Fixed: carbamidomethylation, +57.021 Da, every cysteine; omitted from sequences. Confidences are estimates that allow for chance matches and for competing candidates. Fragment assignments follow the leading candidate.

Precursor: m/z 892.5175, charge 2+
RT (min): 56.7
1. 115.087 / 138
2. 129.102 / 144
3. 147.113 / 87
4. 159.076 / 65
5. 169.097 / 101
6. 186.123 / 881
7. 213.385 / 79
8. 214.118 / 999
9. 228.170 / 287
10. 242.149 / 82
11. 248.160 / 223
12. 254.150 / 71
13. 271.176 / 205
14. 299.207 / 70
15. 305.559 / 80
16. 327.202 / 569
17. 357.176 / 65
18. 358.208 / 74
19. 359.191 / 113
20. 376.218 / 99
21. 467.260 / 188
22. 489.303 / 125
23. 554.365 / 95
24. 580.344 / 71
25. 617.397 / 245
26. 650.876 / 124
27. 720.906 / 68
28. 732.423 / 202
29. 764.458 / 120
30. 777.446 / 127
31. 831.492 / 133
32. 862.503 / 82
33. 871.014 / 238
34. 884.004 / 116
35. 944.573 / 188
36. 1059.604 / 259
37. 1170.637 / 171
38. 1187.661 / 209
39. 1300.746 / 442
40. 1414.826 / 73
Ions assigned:
m/z 147.113: y1
m/z 248.160: y2
m/z 376.218: y3
m/z 489.303: y4
m/z 617.397: y5
m/z 732.423: y6
m/z 831.492: y7
m/z 944.573: y8
m/z 1059.604: y9
m/z 1187.661: y10
m/z 1300.746: y11
m/z 650.876: y11^2+
m/z 214.118: b2
m/z 327.202: b3
m/z 129.102: y1-18
m/z 358.208: y3-18
m/z 359.191: y3-17
m/z 1170.637: y10-17
m/z 720.906: y12-17^2+
m/z 777.446: y13-17^2+
m/z 467.260: b4-17
m/z 580.344: b5-17
m/z 186.123: a2
m/z 299.207: a3
m/z 884.004: precursor-17^2+
m/z 242.149: int(LQ)
m/z 271.176: int(LR(cit))
m/z 357.176: int(LQD)
Leading candidate: NVLR(cit)LQDLVDKLQTK
Confidence in the match: fairly high
Mods: citrullination on R4 | Calculated mass: 1783.0203 Da | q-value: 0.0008 | Organism: Mus musculus | Order taken from the database: N1-V2

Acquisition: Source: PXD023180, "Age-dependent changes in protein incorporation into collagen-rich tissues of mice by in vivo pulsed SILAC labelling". Organism(s): Mus musculus. The sample: treatment: pulsed SILAC heavy lysine diet. The digest was prepared with trypsin. Acquired with HCD fragmentation.